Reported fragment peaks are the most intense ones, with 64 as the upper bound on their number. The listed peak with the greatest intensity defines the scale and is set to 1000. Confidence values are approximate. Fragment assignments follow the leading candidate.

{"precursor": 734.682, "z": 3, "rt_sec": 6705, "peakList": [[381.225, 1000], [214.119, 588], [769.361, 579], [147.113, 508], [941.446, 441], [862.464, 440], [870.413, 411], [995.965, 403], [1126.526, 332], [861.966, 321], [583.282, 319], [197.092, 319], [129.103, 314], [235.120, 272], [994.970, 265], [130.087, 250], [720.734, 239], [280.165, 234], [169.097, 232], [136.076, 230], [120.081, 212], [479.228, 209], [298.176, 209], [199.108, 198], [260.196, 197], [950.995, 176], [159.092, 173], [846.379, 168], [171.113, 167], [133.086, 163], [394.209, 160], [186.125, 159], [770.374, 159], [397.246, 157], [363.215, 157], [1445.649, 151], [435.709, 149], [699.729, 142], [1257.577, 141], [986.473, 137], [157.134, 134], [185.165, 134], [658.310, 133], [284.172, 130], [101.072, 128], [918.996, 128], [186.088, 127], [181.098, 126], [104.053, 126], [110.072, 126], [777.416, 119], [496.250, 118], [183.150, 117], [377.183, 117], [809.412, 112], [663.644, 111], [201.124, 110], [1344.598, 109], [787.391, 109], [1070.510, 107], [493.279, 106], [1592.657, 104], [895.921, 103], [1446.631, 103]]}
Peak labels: y1 +K (147.113); y2 +H (284.172); y3 +P (381.225); y4 +D (496.250); y5 +S (583.282); y6 +W (769.361); y7 +T (870.413); y7^2 (435.709); y8 +A (941.446); y10 +GQ (1126.526); y11 +M (1257.577); y12 +S (1344.598); y13 +T (1445.649); y15^2 +VM(ox) (846.379); y16^2 +V (895.921); y18^2 +PT (994.970); y18^3 (663.644); b2 +VN (214.119); y1-H2O (129.103); y1-NH3 (130.087); y3-H2O (363.215); y4-NH3 (479.228); b2-NH3 (197.092); b4-H2O (394.209); b5-H2O (493.279); a2 (186.125); internal PT-CO (171.113); internal PT-H2O (181.098); internal GQ (186.088); internal PT (199.108); internal TV (201.124); internal PH (235.120); internal PTV-H2O (280.165); internal PTV (298.176); internal PTVV (397.246); immonium Q (101.072); immonium M (104.053); immonium H (110.072); immonium W (159.092)
Best hit: VNPTVVM(ox)TSMGQATWSDPHK (confidence 99%)
Modified residues: oxidation on M7
Formula: C94H148N26O31S2
Theoretical neutral mass: 2201.0245 Da
Backbone bonds with an ion: 15 of 19
Protein match: L-xylulose reductase (DCXR, Q7Z4W1)
Residues: 177-196
Species: Homo sapiens
Order not fixed by the main ion series: V1-N2, P3-T4, V6-M7, G11-Q12

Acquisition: The sample comes from Homo sapiens. The sample: method: Q Exactive, LC-MS/MS. These are HCD spectra.